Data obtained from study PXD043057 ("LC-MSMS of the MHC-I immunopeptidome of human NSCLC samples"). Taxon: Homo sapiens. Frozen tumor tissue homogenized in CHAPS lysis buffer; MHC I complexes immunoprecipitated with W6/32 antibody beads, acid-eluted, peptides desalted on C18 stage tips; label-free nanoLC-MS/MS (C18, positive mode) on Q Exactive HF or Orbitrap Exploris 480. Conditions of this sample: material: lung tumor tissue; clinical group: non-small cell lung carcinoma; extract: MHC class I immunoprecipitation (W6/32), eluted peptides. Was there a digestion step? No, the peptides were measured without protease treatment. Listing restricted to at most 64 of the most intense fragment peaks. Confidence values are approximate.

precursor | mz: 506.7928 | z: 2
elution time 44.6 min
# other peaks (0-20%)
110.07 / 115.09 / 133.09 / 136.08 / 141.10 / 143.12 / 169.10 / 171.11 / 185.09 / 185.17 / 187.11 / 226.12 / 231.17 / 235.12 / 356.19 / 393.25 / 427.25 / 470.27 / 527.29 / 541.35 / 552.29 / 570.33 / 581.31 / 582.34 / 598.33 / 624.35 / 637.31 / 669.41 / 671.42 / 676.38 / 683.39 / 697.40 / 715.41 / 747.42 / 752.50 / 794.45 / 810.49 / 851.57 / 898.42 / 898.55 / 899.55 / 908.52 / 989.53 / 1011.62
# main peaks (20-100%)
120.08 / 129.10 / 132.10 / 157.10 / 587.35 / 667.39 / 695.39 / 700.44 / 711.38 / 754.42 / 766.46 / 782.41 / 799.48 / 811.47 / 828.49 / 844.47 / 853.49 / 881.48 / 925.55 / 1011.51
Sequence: SPQLREAVL
Probability correct: 99%
Also possible: none close
Modified residues: none | Formula: C44H77N13O14 | Calculated monoisotopic mass: 1011.5713 Da | Matched intensity: 63% | Bonds covered: 8 of 8 | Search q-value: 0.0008 | Source protein: Collagen alpha-3(VI) chain (COL6A3, P12111) | Protein positions: 2523-2531 | Protein's organism: Homo sapiens | Precursor neutral mass: 1011.571 Da
Annotated peaks: b7 = 782.41, a7 = 754.42, y7 = 828.49, int. PQLREA = 695.39, y6 = 700.44, a8 = 853.49, y1 = 132.10, a2 = 157.10, y7-17 = 811.47, b8 = 881.48, b6 = 711.38, y8 = 925.55, y5 = 587.35, b2 = 185.09, b6^2+ = 356.19, a6 = 683.39, int. PQ = 226.12, int. PQLRE = 624.35, y8-17 = 908.52, y2 = 231.17, y7-18 = 810.49, int. LREA = 470.27, int. AV = 171.11, b5 = 582.34, int. AV-28 = 143.12, int. QLRE = 527.29